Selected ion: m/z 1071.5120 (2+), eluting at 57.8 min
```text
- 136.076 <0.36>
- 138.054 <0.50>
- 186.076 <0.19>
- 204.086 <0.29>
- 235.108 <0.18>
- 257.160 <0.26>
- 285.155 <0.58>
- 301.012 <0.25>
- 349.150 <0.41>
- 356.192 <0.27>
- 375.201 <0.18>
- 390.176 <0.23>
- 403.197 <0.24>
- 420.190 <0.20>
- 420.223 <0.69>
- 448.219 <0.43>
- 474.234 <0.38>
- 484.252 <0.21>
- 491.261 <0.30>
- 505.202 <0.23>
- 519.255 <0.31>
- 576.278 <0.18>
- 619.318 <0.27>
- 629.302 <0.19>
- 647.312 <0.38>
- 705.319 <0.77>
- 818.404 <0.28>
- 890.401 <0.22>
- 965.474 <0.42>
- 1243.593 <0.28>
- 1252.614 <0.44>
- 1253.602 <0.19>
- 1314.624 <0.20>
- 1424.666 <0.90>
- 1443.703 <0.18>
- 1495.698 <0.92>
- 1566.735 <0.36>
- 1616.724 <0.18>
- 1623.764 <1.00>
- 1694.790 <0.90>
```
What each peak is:
390.176,y3 +HAY
505.202,y4 +D
705.319,y5 +K[Lactyl]
818.404,y6 +I
965.474,y7 +F
1252.614,y10 +SSL
1424.666,y12 +GD
1495.698,y13 +A
1566.735,y14 +A
1623.764,y15 +G
1694.790,y16 +A
235.108,b2 +YA
349.150,b4 +GG
448.219,b5 +V
519.255,b6 +A
576.278,b7 +G
647.312,b8 +A
890.401,b11 +AGD
629.302,b8-H2O
420.223,a5
491.261,a6
619.318,a8
285.155,internal AGGV
136.076,imm Y
Likeliest peptide: YAGGVAGAAGDSSLFIK[Lactyl]DHAY, probability 90%
Elemental formula: C96H140N24O32
Monoisotopic mass: 2141.0065 Da
Error: +1.4 ppm
Explained intensity: 73%
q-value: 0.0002
Protein: Fructose-bisphosphate aldolase (LOC113208513, A0A6J1SS56)
Residues: 343-363

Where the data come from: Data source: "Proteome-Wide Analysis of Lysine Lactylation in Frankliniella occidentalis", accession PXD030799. The sample was obtained from Frankliniella sp. BIOUG14947-G11. The sample: material: whole insect; extract: anti-lactyllysine immunoaffinity enrichment. For digestion, trypsin was used. Spectra were recorded on Q Exactive HF using HCD fragmentation.